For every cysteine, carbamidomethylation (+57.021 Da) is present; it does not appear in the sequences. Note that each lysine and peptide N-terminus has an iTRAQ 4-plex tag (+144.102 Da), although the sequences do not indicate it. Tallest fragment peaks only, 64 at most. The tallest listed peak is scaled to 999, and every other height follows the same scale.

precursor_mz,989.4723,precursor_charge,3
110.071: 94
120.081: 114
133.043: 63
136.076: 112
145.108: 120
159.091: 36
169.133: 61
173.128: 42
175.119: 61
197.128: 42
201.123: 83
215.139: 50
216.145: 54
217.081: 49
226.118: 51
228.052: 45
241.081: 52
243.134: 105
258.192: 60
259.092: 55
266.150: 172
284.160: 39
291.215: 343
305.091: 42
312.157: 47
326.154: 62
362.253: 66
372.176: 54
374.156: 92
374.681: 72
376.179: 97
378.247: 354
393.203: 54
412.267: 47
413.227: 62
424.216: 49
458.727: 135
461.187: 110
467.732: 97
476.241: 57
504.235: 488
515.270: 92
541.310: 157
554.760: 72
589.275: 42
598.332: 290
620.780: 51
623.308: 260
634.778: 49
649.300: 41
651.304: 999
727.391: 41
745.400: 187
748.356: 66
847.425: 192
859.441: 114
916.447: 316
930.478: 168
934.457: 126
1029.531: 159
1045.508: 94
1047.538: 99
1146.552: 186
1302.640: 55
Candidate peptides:
- AVEFQEAQAYADDNSLLFMETSAK: 0.55
Measured neutral mass: 2965.395 Da
Peak labels: y1 at 291.215; y2 at 362.253; b1 at 216.145; b8 at 1047.538; y15-NH3++ at 916.447; b8-H2O at 1029.531; F immonium at 120.081; Y immonium at 136.076; intact tag at 145.108

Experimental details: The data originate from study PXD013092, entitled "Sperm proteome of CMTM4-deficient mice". The sample was taken from Mus musculus. Recorded for this sample: material: sperm; itraq mix: Cmtm4 knockout and wild type. Digest: trypsin. Acquisition instrument: Q Exactive.